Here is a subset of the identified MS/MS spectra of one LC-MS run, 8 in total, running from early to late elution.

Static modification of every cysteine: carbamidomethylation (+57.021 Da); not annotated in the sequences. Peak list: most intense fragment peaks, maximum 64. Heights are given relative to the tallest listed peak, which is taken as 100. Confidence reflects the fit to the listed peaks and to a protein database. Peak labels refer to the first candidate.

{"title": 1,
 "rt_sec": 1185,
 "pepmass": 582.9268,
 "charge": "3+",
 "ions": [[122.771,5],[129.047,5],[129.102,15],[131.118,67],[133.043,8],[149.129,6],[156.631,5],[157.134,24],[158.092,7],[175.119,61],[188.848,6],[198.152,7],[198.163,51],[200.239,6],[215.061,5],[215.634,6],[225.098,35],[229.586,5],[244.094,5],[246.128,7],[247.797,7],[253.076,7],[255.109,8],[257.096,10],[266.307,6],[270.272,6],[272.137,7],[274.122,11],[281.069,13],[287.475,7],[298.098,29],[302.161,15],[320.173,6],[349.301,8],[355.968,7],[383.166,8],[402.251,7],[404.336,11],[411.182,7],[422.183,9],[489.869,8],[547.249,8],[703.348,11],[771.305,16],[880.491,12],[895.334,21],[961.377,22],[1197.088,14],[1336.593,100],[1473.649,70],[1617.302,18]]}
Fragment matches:
175.119  y1
547.249  y4
703.348  y5
1336.593  y11
1473.649  y12
274.122  b2
411.182  b3
158.092  y1-NH3
961.377  y7-NH3
246.128  a2
383.166  internal-HSSA
133.043  Imm-C(cam)
Candidate: LCHSSAICDRENER (fairly confident)
Precursor error: +0.7 ppm
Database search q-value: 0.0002

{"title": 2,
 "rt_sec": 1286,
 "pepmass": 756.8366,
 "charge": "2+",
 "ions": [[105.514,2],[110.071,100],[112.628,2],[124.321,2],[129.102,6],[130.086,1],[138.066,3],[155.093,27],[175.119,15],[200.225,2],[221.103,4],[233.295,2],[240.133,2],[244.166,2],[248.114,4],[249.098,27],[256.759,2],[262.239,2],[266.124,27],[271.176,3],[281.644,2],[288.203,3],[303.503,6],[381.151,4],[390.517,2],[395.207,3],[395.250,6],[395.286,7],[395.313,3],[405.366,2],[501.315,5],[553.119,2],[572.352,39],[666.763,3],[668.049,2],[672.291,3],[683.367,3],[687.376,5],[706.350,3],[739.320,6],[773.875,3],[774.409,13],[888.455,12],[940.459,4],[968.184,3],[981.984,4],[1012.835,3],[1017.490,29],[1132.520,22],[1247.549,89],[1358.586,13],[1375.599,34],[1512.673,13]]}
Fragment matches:
175.119  y1
288.203  y2
501.315  y4
572.352  y5
687.376  y6
774.409  y7
888.455  y8
1017.490  y9
1132.520  y10
1247.549  y11
1375.599  y12
266.124  b2
381.151  b3
271.176  y2-NH3
1358.586  y12-NH3
248.114  b2-H2O
249.098  b2-NH3
1512.673  precursor
110.071  Imm-H
Candidate: HQDDENSDANVIR (confident)
Precursor error: -0.9 ppm
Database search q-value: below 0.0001

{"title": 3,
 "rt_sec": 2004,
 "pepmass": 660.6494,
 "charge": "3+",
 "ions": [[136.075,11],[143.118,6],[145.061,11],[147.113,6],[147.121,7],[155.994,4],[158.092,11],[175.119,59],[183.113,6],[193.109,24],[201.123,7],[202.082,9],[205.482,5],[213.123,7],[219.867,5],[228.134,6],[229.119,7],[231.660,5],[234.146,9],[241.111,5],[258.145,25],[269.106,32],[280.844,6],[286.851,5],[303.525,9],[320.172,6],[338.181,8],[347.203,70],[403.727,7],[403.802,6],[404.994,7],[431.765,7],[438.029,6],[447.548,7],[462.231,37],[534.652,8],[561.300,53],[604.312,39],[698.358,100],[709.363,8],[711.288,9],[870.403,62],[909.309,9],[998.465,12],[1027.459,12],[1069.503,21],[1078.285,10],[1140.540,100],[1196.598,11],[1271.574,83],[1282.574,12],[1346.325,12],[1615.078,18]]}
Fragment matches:
175.119  y1
347.203  y3
462.231  y4
561.300  y5
698.358  y6
870.403  y8
998.465  y9
1069.503  y10
1140.540  y11
1271.574  y12
145.061  b2
258.145  b3
709.363  b7
1282.574  b13
158.092  y1-NH3
183.113  internal-SL-H2O
201.123  internal-SL
202.082  internal-NS
228.134  internal-LN
241.111  internal-HM-CO
269.106  internal-HM
320.172  internal-SLH-H2O
338.181  internal-SLH
Candidate: SGLNSLHMAAQGDHVDTAR (confident)
Precursor error: -0.8 ppm
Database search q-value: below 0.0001

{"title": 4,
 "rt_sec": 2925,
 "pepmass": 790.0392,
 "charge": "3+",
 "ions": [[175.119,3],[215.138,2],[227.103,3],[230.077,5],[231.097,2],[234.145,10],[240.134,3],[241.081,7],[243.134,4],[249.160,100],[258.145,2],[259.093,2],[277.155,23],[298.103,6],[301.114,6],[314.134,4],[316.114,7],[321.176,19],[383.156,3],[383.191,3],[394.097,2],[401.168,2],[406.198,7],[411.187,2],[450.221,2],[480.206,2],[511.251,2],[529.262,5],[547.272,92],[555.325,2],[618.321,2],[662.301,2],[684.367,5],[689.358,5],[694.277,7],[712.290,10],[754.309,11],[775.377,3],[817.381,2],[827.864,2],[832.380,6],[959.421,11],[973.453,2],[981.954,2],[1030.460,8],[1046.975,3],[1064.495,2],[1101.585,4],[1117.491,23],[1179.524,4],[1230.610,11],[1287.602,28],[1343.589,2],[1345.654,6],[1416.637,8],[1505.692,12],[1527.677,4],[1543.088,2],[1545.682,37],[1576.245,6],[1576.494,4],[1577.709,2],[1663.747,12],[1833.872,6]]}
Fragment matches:
234.145  y2
321.176  y3
450.221  y4
547.272  y5
662.301  y6
775.377  y7
1101.585  y10
1230.610  y11
1345.654  y12
1505.692  y13
1663.747  y15
832.380  y15++
1833.872  y17
981.954  y18++
277.155  b2
406.198  b3
529.262  y5-H2O
973.453  y18-NH3++
249.160  a2
215.138  internal-IE-CO
227.103  internal-PE
231.097  internal-EE-CO
240.134  internal-GLS-H2O
241.081  internal-EE-H2O
243.134  internal-IE
258.145  internal-GLS
259.093  internal-EE
298.103  internal-EEG-H2O
314.134  internal-PES
316.114  internal-EEG
401.168  internal-PESS
Candidate: YIEEGLSACDEGLRIDPESSK (confident)
Precursor error: +2.4 ppm
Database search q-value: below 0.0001

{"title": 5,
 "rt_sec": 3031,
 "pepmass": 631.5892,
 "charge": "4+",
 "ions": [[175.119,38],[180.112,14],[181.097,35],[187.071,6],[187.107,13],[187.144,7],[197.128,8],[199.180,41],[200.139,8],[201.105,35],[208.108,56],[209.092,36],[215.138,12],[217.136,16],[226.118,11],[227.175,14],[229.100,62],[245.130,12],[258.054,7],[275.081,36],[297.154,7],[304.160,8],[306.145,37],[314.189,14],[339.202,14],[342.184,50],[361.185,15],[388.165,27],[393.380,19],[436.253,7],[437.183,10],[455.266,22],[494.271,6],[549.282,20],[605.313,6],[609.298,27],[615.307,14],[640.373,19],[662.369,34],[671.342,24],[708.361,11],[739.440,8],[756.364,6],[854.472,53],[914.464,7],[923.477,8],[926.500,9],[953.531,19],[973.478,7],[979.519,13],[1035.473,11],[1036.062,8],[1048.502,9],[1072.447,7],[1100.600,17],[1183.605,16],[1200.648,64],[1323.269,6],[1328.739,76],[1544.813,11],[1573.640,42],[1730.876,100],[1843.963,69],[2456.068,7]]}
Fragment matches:
175.119  y1
671.342  y6
1200.648  y10
1328.739  y11
1544.813  y13
1730.876  y15
1843.963  y16
226.118  b2
979.519  b9
973.478  y8-NH3
1183.605  y10-NH3
208.108  b2-H2O
209.092  b2-NH3
306.145  b3-NH3
437.183  b4-NH3
549.282  b5-H2O
662.369  b6-H2O
187.071  internal-GE
199.180  internal-II-CO
201.105  internal-PM-CO
217.136  internal-MI-CO
227.175  internal-II
229.100  internal-PM
245.130  internal-MI
342.184  internal-PMI
455.266  internal-PMII
Candidate: QPPMIILGETDKPIYRPGENVR (fairly confident)
Precursor error: -1.5 ppm
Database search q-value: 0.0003
Likely interfering peptide: NCIIWGNHSNTQFVDVSHAVVK (4+, m/z 632.06): b2 275.081, b3 388.165, y6 640.373, y7 739.440, y8 854.472, y10 1100.600

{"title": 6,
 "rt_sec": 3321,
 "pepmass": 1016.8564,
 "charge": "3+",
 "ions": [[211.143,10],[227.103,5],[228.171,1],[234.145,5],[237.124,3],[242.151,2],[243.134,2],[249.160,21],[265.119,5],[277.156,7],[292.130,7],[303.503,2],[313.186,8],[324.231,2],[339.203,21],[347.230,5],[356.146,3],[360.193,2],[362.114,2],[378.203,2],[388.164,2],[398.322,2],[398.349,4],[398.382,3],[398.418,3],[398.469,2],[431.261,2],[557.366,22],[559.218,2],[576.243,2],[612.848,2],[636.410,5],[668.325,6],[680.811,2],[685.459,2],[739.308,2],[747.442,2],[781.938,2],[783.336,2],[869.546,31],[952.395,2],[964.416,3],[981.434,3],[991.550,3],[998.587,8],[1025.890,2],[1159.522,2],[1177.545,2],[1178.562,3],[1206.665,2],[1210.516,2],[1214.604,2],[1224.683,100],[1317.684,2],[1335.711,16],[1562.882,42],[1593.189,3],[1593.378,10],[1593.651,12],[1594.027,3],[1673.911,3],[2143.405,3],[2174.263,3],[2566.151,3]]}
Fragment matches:
234.145  y2
347.230  y3
557.366  y5
685.459  y6
869.546  y8
998.587  y9
1224.683  y11
612.848  y11++
1562.882  y14
781.938  y14++
277.156  b2
378.203  b3
739.308  b6
981.434  b8
1206.665  y11-H2O
1335.711  y12-NH3
1673.911  y15-NH3
360.193  b3-H2O
964.416  b8-NH3
249.160  a2
211.143  internal-PI
227.103  internal-PE
237.124  internal-YT-CO
242.151  internal-IQ
243.134  internal-LE
265.119  internal-YT
292.130  internal-YQ
313.186  internal-PSK
324.231  internal-PII
339.203  internal-QPI
356.146  internal-PEE
362.114  internal-SCN
388.164  internal-CNL
636.410  internal-PSKPII
668.325  internal-PEEPSK
Candidate: IYTSCNLELTYQPIQPEEPSKPIISK (fairly confident)
Precursor error: -1.7 ppm
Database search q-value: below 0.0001

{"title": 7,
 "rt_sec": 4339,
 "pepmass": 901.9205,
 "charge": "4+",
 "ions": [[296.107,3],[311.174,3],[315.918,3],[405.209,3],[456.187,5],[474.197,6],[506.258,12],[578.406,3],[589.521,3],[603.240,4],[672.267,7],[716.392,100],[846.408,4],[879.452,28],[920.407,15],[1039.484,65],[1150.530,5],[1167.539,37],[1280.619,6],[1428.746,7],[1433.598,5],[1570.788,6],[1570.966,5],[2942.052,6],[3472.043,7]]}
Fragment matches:
405.209  y3
506.258  y4
716.392  y6
879.452  y7
1039.484  y8
1167.539  y9
1280.619  y10
474.197  b4
603.240  b5
1150.530  y9-NH3
456.187  b4-H2O
672.267  b6-H2O
Candidate: (pyro)-QQSFESYLHDVDLDHTGANAIIQCYPLTTER (fairly confident)
Precursor error: -1.3 ppm
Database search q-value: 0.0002

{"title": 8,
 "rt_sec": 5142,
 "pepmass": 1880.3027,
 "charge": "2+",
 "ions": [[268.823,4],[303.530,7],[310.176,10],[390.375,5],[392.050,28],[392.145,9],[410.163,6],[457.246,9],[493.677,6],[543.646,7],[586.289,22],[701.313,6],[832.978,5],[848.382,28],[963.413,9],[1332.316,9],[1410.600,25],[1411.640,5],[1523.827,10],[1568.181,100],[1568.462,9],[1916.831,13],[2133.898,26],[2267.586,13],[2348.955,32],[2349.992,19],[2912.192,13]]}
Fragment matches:
310.176  y2
457.246  y3
586.289  y4
701.313  y5
848.382  y6
963.413  y7
1410.600  y12
2133.898  b19
2349.992  b21
2912.192  b27
392.145  internal-FDE
Candidate: GLGDDLTEEEIDDMIRDTDTDGSGFVDFDEFYK (fairly confident)
Precursor error: -0.9 ppm
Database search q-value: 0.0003

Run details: Derived from Schistosoma mansoni. Sample conditions: material: esophageal fragment; time: adult, 45 days after mouse infection. Peptides were generated by digestion with trypsin.